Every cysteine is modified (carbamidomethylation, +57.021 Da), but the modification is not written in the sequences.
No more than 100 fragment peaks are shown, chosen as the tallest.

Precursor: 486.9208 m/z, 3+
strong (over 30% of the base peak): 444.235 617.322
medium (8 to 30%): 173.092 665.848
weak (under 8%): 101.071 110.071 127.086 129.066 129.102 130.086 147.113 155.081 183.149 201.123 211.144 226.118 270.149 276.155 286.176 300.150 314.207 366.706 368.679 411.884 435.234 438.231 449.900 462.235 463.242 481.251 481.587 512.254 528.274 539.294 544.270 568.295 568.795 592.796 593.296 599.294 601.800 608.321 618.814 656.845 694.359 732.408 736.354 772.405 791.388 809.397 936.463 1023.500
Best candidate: AGPPLSSLHHWEK (0.99)
Modified residues: none
Molecular formula: C67H99N19O18
Explained intensity: 83%
Order not shown by the fragments: S7-L8
Assignments: y1 +K (147.113) | y2 +E (276.155) | y3 +W (462.235) | y4 +H (599.294) | y4++ (300.150) | y5 +H (736.354) | y5++ (368.679) | y7 +SL (936.463) | y8 +S (1023.500) | y8++ (512.254) | y9++ +L (568.795) | y10++ +P (617.322) | y10+++ (411.884) | y11++ +P (665.848) | y11+++ (444.235) | y12++ +G (694.359) | y12+++ (463.242) | b2 +AG (129.066) | b3 +P (226.118) | y1-H2O (129.102) | y1-NH3 (130.086) | y10-H2O++ (608.321) | y11-H2O++ (656.845) | a2 (101.071) | internal-GP-CO (127.086) | internal-GP (155.081) | internal-PL-CO (183.149) | internal-LS (201.123) | internal-PL (211.144) | imm. H (110.071)

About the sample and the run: Sample conditions: run type: standard. The fragmentation method was HCD. No biological sample was used; the peptides were synthesised.